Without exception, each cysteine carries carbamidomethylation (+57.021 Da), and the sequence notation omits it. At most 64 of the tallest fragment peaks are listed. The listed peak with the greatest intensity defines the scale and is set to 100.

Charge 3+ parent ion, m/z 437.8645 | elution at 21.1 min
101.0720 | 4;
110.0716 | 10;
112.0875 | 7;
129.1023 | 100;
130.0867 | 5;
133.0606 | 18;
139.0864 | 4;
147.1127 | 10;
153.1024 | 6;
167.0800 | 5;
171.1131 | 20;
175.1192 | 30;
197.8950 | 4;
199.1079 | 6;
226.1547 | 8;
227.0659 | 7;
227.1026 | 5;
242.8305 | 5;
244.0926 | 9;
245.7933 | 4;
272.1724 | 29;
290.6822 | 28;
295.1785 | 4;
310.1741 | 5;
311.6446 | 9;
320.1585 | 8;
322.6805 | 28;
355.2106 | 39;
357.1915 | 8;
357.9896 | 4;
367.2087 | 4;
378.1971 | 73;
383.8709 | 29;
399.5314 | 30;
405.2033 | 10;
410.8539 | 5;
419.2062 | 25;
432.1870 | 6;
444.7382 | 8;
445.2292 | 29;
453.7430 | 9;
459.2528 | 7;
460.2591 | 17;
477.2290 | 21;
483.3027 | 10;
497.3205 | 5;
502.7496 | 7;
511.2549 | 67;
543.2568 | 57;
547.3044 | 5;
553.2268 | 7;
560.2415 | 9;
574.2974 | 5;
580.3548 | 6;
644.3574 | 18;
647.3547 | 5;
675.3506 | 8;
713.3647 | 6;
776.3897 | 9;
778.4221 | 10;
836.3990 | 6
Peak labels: Imm-Q at 101.0720, Imm-R-17 at 112.0875, y1 at 175.1192, b2-17 at 227.1026, y2 at 272.1724, y5-64^2 at 290.6822, y5^2 at 322.6805, y3-64 at 355.2106, y6-98^2 at 357.1915, prec-98^3 at 405.2033, y3 at 419.2062, prec-17^3 at 432.1870, y4-64 at 483.3027, y9-98^2 at 543.2568, y4 at 547.3044, y5-64 at 580.3548, y5 at 644.3574
Rank 1: KDQES(+79.97)PKM(+15.99)PR, confident, 99%
Chemical formula: C50H87N16O21PS; Monoisotopic mass: 1310.5690 Da; Error: +2.0 ppm; Share of listed intensity explained: 33%; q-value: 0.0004; Source protein: Phosphatidylinositol 3,4,5-trisphosphate 5-phosphatase 1 (INPP5D, Q92835); Taxon: Homo sapiens; Precursor neutral mass: 1310.572 Da

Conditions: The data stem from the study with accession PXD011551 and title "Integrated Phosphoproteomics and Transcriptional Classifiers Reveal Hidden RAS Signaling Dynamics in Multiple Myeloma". Sample organism: Homo sapiens. Experimental condition: health: multiple myeloma; strain: AMO-1; extract: phosphopeptide enrichment (Fe3+-IMAC). Digest: trypsin. The spectra come from Q Exactive Plus, and fragmentation was by HCD.